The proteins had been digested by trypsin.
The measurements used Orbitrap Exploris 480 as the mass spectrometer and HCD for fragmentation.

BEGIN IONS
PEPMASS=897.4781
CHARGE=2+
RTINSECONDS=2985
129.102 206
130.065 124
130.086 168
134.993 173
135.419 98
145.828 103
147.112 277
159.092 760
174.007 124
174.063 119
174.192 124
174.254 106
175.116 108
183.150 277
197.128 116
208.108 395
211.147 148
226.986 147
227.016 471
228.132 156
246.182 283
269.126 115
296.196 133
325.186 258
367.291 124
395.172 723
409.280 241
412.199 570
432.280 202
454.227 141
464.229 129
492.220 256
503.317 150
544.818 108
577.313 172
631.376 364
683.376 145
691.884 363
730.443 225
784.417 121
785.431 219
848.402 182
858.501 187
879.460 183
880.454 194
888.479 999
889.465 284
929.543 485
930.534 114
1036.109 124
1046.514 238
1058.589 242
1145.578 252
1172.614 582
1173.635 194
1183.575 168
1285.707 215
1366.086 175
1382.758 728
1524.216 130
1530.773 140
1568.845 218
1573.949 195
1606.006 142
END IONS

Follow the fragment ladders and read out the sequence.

The precursor ion (m/z 897.4781, charge 2+) has a neutral mass of 1792.942 Da.

For the y series, read from the C-terminus and start from water plus a proton (19.018):
y1 147.112: +128.094 = K
y2 246.182: +99.070 = V
y ion 432.280: +186.098 = a gap, perhaps W, or S + V
y ion 503.317: +71.037 = A
y ion 631.376: +128.059 = Q
y ion 730.443: +99.067 = V
y ion 858.501: +128.058 = Q
y ion 929.543: +71.042 = A
y ion 1058.589: +129.046 = E
y ion 1172.614: +114.025 = N
y ion 1285.707: +113.093 = L/I
y ion 1382.758: +97.051 = P
y ion 1568.845: +186.087 = W
Between the last y ion and the whole peptide (MH+): 225.10 = a gap, perhaps P + Q

These singly charged ions give only part of the sequence: (225.10 Da)WPLNEAQVQA(186.098 Da)VK. L stands for leucine or isoleucine, which have the same mass.

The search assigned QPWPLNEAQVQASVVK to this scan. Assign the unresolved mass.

Gap 225.10 -> QP (225.111)
Gap 186.098 -> SV (186.100)
Peptide mass: 1792.947 Da (calculated).

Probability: 0.99
Ion assignments: y1-H2O at 129.102; y1-NH3 at 130.086; y1 at 147.112; immonium W at 159.092; b2-H2O at 208.108; internal LN at 228.132; y2 at 246.182; internal PLN at 325.186; b3-NH3 at 395.172; b3 at 412.199; y4 at 432.280; internal PLNE at 454.227; b4-NH3 at 492.220; y5 at 503.317; y6 at 631.376; y13-NH3++ at 683.376; y13++ at 691.884; y7 at 730.443; y8 at 858.501; parent-H2O++ at 888.479; y9 at 929.543; y10 at 1058.589; b10-H2O at 1145.578; y11 at 1172.614; y12 at 1285.707; y13 at 1382.758; b14-H2O at 1530.773; y14 at 1568.845